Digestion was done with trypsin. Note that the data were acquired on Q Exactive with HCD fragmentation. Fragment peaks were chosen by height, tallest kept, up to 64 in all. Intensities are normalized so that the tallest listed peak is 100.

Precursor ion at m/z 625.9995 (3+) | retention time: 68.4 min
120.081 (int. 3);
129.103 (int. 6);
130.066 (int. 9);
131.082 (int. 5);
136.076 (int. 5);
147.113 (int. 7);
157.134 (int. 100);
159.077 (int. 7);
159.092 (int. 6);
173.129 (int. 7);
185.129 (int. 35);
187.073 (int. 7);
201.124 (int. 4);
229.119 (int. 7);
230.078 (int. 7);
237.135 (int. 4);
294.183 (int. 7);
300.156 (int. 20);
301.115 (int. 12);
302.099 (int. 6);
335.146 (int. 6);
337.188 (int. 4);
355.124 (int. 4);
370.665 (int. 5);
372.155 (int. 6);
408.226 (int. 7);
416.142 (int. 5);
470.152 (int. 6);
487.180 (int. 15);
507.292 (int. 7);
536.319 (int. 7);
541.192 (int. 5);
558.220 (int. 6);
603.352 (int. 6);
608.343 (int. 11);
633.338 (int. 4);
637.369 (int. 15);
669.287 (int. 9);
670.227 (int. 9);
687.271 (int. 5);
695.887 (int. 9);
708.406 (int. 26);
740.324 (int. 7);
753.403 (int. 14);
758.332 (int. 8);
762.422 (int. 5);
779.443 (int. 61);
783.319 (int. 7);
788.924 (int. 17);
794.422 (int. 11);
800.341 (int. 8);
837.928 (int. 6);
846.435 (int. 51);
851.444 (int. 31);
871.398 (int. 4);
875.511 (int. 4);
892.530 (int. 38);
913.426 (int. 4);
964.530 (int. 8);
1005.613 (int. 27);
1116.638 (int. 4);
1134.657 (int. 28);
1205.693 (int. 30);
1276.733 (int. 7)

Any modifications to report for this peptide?
No modification to report.

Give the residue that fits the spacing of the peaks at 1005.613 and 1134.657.
The match is glutamate (E): gap 129.044, residue mass 129.043.

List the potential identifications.
1. ALDADNAAELIAATNKFK | 99%

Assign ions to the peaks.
[(120.081, "immonium F"), (129.103, "y1-H2O"), (147.113, "y1"), (157.134, "a2"), (159.077, "internal-DA-CO"), (185.129, "b2"), (187.073, "internal-DA"), (201.124, "internal-LD-CO"), (229.119, "internal-LD"), (230.078, "internal-DN"), (294.183, "y2"), (300.156, "b3"), (301.115, "internal-ADN"), (302.099, "internal-DAD"), (372.155, "internal-ADNA"), (416.142, "internal-DADN"), (536.319, "y4"), (603.352, "y11 2+"), (637.369, "y5"), (695.887, "y13 2+"), (708.406, "y6"), (753.403, "y14 2+"), (762.422, "y7-NH3"), (779.443, "y7"), (788.924, "y15 2+"), (837.928, "y16-NH3 2+"), (846.435, "y16 2+"), (892.530, "y8"), (1005.613, "y9"), (1116.638, "y10-H2O"), (1134.657, "y10"), (1205.693, "y11"), (1276.733, "y12")]

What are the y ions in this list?
y1, y2, y4, y5, y6, y7, y8, y9, y10, y11, y12, y13, y14, y15 and y16.